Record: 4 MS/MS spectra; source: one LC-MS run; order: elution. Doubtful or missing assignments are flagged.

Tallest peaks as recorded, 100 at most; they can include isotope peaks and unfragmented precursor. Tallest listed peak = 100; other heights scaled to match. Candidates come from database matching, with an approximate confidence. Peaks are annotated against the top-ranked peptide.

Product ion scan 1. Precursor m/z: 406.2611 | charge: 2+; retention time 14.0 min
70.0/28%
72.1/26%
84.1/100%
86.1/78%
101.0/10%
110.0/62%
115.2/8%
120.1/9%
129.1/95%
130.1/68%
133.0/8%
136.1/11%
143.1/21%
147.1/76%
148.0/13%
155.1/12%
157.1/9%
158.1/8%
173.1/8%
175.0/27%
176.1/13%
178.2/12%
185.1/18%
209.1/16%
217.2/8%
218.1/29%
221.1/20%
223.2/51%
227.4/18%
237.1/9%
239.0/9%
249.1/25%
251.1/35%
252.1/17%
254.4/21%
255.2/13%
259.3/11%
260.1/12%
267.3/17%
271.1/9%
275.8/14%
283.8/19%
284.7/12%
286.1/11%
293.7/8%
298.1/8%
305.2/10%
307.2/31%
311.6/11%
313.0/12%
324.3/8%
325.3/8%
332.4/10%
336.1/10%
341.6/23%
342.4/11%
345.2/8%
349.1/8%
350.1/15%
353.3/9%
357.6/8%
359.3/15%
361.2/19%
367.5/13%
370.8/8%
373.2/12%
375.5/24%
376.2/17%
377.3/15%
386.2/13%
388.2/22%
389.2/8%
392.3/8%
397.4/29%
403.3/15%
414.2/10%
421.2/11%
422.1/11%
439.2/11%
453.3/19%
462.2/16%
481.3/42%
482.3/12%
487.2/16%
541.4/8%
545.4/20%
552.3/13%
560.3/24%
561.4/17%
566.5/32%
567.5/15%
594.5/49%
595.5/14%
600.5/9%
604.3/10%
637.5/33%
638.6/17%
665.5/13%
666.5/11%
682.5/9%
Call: no reliable match

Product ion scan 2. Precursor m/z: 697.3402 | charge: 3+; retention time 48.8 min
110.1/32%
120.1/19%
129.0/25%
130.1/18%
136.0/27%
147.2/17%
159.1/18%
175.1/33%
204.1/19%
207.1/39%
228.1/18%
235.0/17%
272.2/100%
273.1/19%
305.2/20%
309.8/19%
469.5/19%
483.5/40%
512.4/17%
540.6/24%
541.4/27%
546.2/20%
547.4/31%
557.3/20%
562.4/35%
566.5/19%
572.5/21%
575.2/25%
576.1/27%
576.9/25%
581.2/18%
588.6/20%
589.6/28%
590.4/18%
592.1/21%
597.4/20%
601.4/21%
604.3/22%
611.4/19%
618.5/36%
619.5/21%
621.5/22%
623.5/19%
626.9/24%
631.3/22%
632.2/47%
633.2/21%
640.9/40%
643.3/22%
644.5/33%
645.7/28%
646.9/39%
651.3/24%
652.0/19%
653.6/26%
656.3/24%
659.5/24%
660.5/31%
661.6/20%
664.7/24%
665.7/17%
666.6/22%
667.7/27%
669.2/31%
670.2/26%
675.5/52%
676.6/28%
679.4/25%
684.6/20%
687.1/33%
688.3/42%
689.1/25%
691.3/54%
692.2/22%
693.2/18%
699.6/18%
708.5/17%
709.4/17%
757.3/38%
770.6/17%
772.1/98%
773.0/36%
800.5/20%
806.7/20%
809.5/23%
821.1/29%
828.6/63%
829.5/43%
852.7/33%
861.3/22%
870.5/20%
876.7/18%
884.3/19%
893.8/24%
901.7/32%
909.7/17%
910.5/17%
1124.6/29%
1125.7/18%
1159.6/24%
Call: no peptide assigned

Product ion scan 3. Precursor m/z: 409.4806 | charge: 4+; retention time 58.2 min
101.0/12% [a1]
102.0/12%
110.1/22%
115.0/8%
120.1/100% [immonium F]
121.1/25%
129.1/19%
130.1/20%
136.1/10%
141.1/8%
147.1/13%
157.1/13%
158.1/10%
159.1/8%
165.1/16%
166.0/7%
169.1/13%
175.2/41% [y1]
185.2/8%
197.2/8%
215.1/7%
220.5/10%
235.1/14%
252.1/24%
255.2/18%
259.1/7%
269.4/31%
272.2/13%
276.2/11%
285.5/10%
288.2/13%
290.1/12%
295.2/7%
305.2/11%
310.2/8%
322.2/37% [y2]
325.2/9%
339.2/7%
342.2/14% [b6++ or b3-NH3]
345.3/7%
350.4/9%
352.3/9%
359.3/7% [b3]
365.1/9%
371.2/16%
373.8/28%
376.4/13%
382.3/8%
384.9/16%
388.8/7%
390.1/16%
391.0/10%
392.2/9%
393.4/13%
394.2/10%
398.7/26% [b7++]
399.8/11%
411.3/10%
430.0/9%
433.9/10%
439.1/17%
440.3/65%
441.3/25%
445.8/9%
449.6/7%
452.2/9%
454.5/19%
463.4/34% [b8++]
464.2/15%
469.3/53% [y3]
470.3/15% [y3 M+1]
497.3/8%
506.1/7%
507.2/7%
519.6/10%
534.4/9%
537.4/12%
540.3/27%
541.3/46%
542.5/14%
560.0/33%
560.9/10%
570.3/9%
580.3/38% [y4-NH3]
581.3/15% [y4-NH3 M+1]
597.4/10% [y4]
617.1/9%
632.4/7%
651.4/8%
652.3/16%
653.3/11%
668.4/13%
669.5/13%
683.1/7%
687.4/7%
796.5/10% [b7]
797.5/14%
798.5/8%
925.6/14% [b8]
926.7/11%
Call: KETRPALELQFFR
How sure: near certain
Elemental formula: C75H119N21O20 | Precursor mass error: -0.4 ppm | Explained intensity: 27% | From protein: NUP210 Ig-like domain-containing protein (TGME49_297745, S8GJZ6) | Residues: 1772-1784 | Taxon: Toxoplasma gondii

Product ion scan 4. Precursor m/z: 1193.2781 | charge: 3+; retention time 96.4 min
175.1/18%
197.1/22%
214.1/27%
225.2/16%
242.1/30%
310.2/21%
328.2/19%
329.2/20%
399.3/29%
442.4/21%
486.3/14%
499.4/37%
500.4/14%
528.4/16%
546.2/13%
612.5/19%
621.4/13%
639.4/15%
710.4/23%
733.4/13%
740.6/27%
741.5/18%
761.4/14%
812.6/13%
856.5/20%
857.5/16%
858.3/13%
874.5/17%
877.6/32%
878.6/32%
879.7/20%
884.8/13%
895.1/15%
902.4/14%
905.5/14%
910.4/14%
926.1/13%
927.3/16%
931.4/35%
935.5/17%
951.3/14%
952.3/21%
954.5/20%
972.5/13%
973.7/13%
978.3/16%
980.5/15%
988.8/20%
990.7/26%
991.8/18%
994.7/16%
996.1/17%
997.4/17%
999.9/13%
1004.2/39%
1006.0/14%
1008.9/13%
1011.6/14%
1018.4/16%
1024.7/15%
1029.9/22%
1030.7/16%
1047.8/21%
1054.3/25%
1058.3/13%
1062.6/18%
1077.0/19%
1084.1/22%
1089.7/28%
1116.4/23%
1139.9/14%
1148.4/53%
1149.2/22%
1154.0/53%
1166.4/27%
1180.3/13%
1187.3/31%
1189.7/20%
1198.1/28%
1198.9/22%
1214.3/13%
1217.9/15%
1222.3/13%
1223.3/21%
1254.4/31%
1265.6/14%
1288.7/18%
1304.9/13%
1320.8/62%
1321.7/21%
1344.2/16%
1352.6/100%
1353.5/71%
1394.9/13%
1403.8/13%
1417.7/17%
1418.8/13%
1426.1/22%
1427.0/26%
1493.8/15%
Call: no confident match

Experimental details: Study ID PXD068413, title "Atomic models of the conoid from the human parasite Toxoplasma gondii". Taxon: Toxoplasma gondii. Peptides were generated by digestion with trypsin. Recorded on Orbitrap Eclipse. Low-resolution MS/MS; allow 0.5 m/z on fragment masses.